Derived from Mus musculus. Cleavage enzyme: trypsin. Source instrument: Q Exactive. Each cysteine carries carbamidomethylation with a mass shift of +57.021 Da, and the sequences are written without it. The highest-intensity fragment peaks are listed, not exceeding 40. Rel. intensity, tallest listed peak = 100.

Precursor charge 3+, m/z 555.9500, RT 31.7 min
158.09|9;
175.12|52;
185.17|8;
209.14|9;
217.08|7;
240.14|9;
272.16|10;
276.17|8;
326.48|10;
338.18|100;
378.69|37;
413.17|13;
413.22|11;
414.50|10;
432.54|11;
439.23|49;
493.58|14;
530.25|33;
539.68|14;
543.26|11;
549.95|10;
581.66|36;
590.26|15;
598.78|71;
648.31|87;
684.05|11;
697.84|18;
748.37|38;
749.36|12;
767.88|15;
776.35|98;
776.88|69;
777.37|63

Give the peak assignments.
175.12 = y1 | 338.18 = y2 | 439.23 = y3 | 530.25 = y8++ | 598.78 = y9++ | 648.31 = y10++ | 697.84 = y11++ | 748.37 = y12++ | 776.88 = y13++ | 272.16 = b3 | 158.09 = y1-NH3 | 590.26 = y9-NH3++ | 767.88 = y13-H2O++ | 549.95 = parent-H2O+++ | 217.08 = internal-DT

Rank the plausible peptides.
LGTVVHSDRFDTYR (0.99)